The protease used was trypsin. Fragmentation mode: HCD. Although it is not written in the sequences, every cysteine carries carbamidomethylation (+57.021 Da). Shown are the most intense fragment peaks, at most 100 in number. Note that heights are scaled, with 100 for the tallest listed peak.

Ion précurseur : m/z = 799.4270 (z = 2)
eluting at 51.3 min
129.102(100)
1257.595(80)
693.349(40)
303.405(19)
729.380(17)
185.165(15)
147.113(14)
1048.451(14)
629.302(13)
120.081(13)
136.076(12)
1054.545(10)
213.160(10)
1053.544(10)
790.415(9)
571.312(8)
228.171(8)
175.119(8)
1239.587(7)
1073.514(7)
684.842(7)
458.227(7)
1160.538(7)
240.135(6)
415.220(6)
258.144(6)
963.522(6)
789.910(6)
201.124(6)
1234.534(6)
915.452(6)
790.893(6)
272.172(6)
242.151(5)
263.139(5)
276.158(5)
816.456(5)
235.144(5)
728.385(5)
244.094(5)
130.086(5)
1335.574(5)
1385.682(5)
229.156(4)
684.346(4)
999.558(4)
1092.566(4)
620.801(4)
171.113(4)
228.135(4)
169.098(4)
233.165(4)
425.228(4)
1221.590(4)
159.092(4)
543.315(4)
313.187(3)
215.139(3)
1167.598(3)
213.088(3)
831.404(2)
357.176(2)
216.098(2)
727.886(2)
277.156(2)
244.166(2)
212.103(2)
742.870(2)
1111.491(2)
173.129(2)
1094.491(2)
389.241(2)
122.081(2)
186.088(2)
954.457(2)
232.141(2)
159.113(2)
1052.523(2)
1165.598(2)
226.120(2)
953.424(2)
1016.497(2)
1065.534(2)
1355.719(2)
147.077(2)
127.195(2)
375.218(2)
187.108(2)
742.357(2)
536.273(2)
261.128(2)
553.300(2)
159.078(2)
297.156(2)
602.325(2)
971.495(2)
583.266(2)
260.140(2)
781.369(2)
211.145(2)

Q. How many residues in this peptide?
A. Its length is 15 residues.

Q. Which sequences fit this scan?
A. IVKPSGTGEPNELEK 0.99

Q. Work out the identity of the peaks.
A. {"129.102": "y1-18", "130.086": "y1-17", "147.113": "y1", "185.165": "a2", "213.160": "b2", "216.098": "internal GTG", "258.144": "y2-18", "276.158": "y2", "313.187": "internal KPS", "357.176": "internal NEL", "389.241": "y3", "458.227": "y8^2+", "629.302": "y12^2+", "684.346": "y13-18^2+", "684.842": "y13-17^2+", "693.349": "y13^2+", "729.380": "y6", "742.870": "y14^2+", "790.415": "precursor-18^2+", "915.452": "y8", "1016.497": "y9", "1073.514": "y10", "1160.538": "y11", "1239.587": "y12-18", "1257.595": "y12", "1385.682": "y13"}

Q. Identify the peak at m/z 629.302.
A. Assignment for m/z 629.302: y12^2+, i.e. the last 12 residues (PSGTGEPNELEK), charge 2+.

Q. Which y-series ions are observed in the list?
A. y1, y2, y3, y6, y8, y9, y10, y11, y12, y13 and y14.

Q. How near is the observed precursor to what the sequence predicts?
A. m/z calculated: 799.4252. Resulting error: +2.2 ppm.

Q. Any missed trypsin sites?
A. None.